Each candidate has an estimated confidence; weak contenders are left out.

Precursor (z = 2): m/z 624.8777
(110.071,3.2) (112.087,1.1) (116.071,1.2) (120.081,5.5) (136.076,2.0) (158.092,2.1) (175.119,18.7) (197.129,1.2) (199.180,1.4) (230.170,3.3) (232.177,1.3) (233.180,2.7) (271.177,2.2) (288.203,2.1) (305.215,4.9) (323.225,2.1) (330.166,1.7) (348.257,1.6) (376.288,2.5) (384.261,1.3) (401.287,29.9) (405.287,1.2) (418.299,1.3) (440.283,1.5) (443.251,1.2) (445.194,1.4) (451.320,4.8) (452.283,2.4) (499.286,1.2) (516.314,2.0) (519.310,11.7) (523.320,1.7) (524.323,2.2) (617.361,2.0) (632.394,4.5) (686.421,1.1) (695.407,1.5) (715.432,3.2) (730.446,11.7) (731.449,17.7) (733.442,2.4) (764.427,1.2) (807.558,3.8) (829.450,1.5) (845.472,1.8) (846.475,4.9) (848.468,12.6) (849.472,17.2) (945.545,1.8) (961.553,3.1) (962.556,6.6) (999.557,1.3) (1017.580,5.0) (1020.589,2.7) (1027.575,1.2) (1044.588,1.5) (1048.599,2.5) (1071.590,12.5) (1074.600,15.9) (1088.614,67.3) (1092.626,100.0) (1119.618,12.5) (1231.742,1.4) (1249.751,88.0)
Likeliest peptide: [+304.2071]-VDITDLIR (confidence 99%)
Modifications: a TMTpro tag on the N-terminus
Chemical formula: C49[13C]7H98N12[15N]2O17
Theoretical neutral mass: 1247.7410 Da
Error: -0.1 ppm
Share of listed intensity explained: 23%
Bonds covered: 7 of 7
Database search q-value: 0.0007
Measured neutral mass: 1247.741 Da
Annotated peaks:
112.087  immonium R-NH3
158.092  y1-NH3
175.119  y1
271.177  y2-NH3
288.203  y2
305.215  whole tag
330.166  int(DIT)
376.288  a1
384.261  y3-NH3
401.287  y3
443.251  int(ITDL)
445.194  int(DITD)
499.286  y4-NH3
516.314  y4
519.310  b2
617.361  y5
632.394  b3
715.432  b4-H2O
730.446  y6
733.442  b4
845.472  y7
848.468  b5
961.553  b6

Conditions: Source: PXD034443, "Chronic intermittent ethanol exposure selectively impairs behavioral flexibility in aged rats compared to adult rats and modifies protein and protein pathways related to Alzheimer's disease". Taxon: Rattus norvegicus. Sample conditions: material: hippocampus; time: aged (70 weeks old at start); tmt mix: ethanol gavage and water gavage rats; fraction: 6. Proteolysis was carried out with trypsin. MS/MS acquired on Q Exactive HF.